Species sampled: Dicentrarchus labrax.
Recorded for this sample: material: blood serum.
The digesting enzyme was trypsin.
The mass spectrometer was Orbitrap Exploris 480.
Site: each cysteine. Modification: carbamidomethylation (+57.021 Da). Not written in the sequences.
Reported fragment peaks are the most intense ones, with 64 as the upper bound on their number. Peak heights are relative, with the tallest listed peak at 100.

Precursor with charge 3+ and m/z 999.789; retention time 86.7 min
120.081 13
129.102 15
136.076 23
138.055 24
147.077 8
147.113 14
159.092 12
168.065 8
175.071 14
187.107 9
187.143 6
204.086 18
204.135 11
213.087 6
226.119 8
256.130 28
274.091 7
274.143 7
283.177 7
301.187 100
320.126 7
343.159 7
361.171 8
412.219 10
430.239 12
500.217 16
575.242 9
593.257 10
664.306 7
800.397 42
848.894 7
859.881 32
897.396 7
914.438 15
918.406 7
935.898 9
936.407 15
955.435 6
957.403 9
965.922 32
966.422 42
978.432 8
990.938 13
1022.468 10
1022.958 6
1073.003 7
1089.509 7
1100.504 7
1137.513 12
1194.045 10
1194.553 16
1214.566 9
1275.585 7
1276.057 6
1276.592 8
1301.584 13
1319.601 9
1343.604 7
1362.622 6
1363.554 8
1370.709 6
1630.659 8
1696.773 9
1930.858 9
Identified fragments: y1 +K (147.113); y2 +G (204.135); y3 +P (301.187); y7 (800.397); y8 +N (914.438); y9 +W (1100.504); y10 +N (1214.566); y11 +E (1343.604); y14 +PQQ (1696.773); y14 2+ (848.894); y16 +PD(+21.98) (1930.858); y16 2+ (965.922); y17 2+ +I (1022.468); y18 2+ +T (1073.003); y19 2+ +E (1137.513); y20 2+ +L (1194.045); y21 2+ +Y (1275.585); y23 2+ +SS (1362.622); b2 +SS (175.071); b3 +V (274.143); b4 +S (361.171); b12 (1301.584); y1-H2O (129.102); y2-NH3 (187.107); y3-H2O (283.177); y4-H2O (412.219); y16-NH3 2+ (957.403); b3-H2O (256.130); b4-H2O (343.159); b6-H2O (593.257); a2 (147.077); internal-PQ (226.119); internal-PCLE (500.217); imm. Y (136.076); imm. W (159.092); y16 2+ iso1 (966.422); y20 2+ iso1 (1194.553)
Proposed sequence: SSVSSYLETIPDPQQENWNPCLEPGK and a sodium ion in place of a proton (+21.982 Da), position not fixed by the fragments [0.90]
From protein: Biotinidase (A0A8C4ELY3)
Position in protein: 112-137
Species: Dicentrarchus labrax
Precursor neutral mass: 2996.345 Da